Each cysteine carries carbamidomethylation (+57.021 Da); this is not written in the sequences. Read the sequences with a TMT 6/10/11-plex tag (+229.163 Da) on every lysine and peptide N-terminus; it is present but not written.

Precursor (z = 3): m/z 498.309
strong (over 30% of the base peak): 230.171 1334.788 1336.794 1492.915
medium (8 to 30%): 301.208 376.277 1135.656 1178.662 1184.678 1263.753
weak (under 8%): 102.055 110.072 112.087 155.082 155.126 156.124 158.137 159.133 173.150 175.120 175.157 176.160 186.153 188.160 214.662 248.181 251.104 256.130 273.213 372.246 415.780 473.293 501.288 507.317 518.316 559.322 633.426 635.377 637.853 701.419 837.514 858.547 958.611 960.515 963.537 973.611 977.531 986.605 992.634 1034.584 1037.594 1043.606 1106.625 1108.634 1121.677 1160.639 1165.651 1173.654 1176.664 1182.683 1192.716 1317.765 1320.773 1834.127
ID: AAEKQMK, 90%
PTMs: only the fixed ones; Theoretical neutral mass: 1491.9052 Da; Share of listed intensity explained: 42%; Bonds covered: 6 of 6; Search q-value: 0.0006; Source protein: Calreticulin (CALR, P27797); Residues: 352-358; Protein's organism: Homo sapiens
Peak annotations: 1492.915 (precursor+), 230.171 (intact tag), 376.277 (y1+), 301.208 (b1+), 1192.716 (y6+), 501.288 (b3+), 273.213 (a1+), 507.317 (y2+), 992.634 (y4+), 986.605 (b5+), 635.377 (y3+), 858.547 (b4+), 372.246 (b2+), 958.611 (a5+), 1121.677 (y5+), 559.322 (b6++), 102.055 (Imm-E), 473.293 (a3+)

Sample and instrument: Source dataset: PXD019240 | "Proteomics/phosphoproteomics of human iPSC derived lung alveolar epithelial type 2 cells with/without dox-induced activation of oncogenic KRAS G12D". Source species: Homo sapiens. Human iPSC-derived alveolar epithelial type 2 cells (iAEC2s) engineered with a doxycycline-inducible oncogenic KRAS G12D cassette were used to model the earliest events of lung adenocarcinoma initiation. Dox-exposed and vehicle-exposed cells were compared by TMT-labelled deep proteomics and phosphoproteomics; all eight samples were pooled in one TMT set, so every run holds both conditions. Conditions of this sample: strain: iPSC line with NKX2-1 GFP and SFTPC tdTomato reporters; material: iPSC-derived alveolar epithelial type 2 cells; genotype: doxycycline-inducible KRAS G12D in AAVS1; extract: whole proteome; tmt mix: doxycycline vs vehicle. Digestion: trypsin. The mass spectrometer used for acquisition was Q Exactive HF-X. Charge deconvolution was applied to those fragments whose charge was readable.